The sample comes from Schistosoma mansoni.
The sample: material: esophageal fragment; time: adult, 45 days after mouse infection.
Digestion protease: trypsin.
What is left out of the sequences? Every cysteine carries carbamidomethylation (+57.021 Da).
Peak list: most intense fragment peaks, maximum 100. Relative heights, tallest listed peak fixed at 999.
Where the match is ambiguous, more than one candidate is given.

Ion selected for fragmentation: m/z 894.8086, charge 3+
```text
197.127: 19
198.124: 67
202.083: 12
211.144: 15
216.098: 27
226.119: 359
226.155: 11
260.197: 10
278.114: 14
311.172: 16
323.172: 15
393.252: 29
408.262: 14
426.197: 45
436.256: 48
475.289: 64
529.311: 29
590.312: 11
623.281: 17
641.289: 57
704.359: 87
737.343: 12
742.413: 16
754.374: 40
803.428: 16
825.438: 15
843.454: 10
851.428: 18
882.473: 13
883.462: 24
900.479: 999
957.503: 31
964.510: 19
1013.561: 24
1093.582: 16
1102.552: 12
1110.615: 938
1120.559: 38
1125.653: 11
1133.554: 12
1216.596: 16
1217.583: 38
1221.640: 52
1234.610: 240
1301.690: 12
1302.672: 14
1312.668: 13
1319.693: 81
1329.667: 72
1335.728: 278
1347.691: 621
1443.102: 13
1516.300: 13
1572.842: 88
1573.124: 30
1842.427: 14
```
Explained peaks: 260.20 = y2+ | 475.29 = y4+ | 590.31 = y5+ | 704.36 = y6+ | 803.43 = y7+ | 900.48 = y8+ | 1013.56 = y9+ | 1110.62 = y10+ | 1335.73 = y12+ | 226.16 = b2+ | 742.41 = b7+ | 843.45 = b8+ | 957.50 = b9+ | 1120.56 = b10+ | 1234.61 = b12+ | 1347.69 = b13+ | 882.47 = y8-H2O+ | 883.46 = y8-NH3+ | 1093.58 = y10-NH3+ | 1221.64 = y11-NH3+ | 825.44 = b8-H2O+ | 1102.55 = b10-H2O+ | 1216.60 = b12-H2O+ | 1217.58 = b12-NH3+ | 1329.67 = b13-H2O+ | 1319.69 = a13+ | 197.13 = int(PV) | 198.12 = int(PQ-CO) | 211.14 = int(LP) | 216.10 = int(SQ) | 226.12 = int(PQ) | 278.11 = int(NY) | 311.17 = int(PVN) | 323.17 = int(PQP) | 426.20 = int(PVND) | 436.26 = int(LPQP) | 641.29 = int(PVNDSQ)
Match: KPTLSSQTNYGGLPQPIPVNDSQIK
P(correct): 0.99
Other candidates: none found
Modified residues: none
Calculated mass: 2681.4024 Da
Error: +0.6 ppm
Matched intensity: 91%
Bond coverage: 15 of 24
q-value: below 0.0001
Measured neutral mass: 2681.404 Da
Order not fixed by the main ion series: K1-P2, T3-Q7, P14-Q15, S22-Q23, I24-K25